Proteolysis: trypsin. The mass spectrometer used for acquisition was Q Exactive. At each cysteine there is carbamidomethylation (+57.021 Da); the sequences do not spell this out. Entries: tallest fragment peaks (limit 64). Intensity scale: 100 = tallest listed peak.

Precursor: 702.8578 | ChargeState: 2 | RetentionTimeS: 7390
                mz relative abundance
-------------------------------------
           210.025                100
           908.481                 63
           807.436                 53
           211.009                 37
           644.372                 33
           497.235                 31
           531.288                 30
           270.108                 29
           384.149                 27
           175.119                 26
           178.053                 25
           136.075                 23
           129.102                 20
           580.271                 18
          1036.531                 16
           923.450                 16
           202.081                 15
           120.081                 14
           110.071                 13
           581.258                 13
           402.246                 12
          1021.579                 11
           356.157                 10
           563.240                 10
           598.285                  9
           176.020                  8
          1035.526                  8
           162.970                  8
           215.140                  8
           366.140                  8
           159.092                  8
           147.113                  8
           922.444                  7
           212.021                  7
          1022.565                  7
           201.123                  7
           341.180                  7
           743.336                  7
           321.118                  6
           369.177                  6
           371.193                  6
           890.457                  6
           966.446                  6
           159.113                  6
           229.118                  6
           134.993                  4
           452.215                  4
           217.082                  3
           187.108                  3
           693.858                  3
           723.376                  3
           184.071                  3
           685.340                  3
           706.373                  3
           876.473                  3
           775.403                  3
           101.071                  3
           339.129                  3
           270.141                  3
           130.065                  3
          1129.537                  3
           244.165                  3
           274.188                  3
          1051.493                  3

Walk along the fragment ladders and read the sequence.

For precursor m/z 702.8578 and charge 2+: neutral mass 1403.701 Da.

y ions, from the C-terminus, starting at water plus a proton (19.018):
y1 175.119: +156.101 = R
y2 274.188: +99.069 = V
y3 402.246: +128.058 = Q
y4 531.288: +129.042 = E
y5 644.372: +113.084 = L/I
y6 807.436: +163.064 = Y
y7 908.481: +101.045 = T
Last y ion to whole peptide (MH+): 496.23 = an unread stretch

b series, reading in from the N-terminus, initial value a proton (1.007):
b(n) 270.108: +269.101 = an unread stretch
b(n) 384.149: +114.041 = N
b(n) 497.235: +113.086 = L/I
b(n) 598.285: +101.050 = T

These singly charged ions give only part of the sequence: [269.101 Da]NLTYLEQVR. Mass does not tell L from I, so L stands for either.

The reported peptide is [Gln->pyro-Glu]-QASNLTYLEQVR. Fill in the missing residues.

- [Gln->pyro-Glu]-QAS: calculated 269.101, observed 269.101
Total: 1403.704 Da calculated, 1403.701 Da from the precursor.

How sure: confident
Peak identities: 908.481 [y7+], 807.436 [y6+], 644.372 [y5+], 497.235 [b5+], 531.288 [y4+], 270.108 [b3+], 384.149 [b4+], 175.119 [y1+], 136.075 [immonium Y], 580.271 [b6-H2O+], 202.081 [int. SN], 581.258 [b6-NH3+], 402.246 [y3+], 356.157 [a4+], 598.285 [b6+], 215.140 [int. LT], 366.140 [b4-H2O+], 743.336 [b7-H2O+], 371.193 [int. LEQ], 693.858 [precursor-H2O++], 184.071 [int. SN-H2O], 101.071 [immonium Q], 274.188 [y2+]